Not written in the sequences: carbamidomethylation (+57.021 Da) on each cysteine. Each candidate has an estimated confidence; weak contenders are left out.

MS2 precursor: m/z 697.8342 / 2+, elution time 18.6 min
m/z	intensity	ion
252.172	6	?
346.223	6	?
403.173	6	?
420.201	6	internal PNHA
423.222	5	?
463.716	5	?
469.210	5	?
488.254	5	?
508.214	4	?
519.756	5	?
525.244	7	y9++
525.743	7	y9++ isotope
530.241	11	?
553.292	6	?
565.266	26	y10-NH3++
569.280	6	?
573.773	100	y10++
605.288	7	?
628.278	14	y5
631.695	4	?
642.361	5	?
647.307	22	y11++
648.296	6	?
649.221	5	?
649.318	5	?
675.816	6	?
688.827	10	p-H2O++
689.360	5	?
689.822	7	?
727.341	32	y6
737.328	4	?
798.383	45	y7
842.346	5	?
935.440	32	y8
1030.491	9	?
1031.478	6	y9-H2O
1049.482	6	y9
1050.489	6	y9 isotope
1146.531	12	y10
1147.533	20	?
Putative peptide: TFPNHAVYCGTK (prob. 99%)
Modifications: only the fixed ones; Chemical formula: C62H91N17O18S; Calculated mass: 1393.6449 Da; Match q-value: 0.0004; Order not fixed by the main ion series: Y8-K12

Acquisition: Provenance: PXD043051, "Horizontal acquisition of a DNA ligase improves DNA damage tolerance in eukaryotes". Taxonomy: Adineta vaga. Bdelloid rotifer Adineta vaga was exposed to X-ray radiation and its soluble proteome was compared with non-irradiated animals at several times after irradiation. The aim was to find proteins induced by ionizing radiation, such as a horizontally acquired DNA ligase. The peptides come from proteins digested with trypsin. The instrument in this experiment was timsTOF Pro.